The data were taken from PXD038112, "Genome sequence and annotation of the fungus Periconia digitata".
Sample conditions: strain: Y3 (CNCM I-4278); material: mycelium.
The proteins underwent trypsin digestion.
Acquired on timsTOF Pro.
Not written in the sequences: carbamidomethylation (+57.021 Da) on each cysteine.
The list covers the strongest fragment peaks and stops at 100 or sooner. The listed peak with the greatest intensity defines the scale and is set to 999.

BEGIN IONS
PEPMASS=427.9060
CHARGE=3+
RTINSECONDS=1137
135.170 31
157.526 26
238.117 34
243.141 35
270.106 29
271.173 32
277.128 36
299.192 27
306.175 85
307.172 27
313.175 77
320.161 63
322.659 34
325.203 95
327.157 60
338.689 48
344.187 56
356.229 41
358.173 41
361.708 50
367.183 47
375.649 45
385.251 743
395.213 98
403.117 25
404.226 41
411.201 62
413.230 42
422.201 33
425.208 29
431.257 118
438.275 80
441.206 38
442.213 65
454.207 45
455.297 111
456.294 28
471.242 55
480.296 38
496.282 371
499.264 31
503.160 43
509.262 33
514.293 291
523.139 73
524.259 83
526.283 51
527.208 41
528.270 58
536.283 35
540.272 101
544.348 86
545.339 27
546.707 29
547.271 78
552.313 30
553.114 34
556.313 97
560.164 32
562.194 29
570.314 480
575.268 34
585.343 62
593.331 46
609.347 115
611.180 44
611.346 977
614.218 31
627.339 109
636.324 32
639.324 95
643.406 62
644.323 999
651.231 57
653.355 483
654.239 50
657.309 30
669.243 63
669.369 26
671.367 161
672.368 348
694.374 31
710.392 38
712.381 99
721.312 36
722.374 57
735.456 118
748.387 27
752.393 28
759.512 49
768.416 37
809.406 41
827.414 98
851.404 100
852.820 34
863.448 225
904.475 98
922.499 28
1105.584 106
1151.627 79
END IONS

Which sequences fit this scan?
1. KNVLDTPEPLR (very strong)

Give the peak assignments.
243.14,b2
271.17,y2-NH3
306.18,y5²⁺
385.25,y3
455.30,b4
496.28,y4-H2O
514.29,y4
552.31,b5-H2O
570.31,b5
593.33,y5-H2O
611.35,y5
653.36,b6-H2O
671.37,b6
694.37,y6-H2O
712.38,y6
768.42,b7
809.41,y7-H2O
827.41,y7
922.50,y8-H2O

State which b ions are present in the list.
b2, b4, b5, b6 and b7.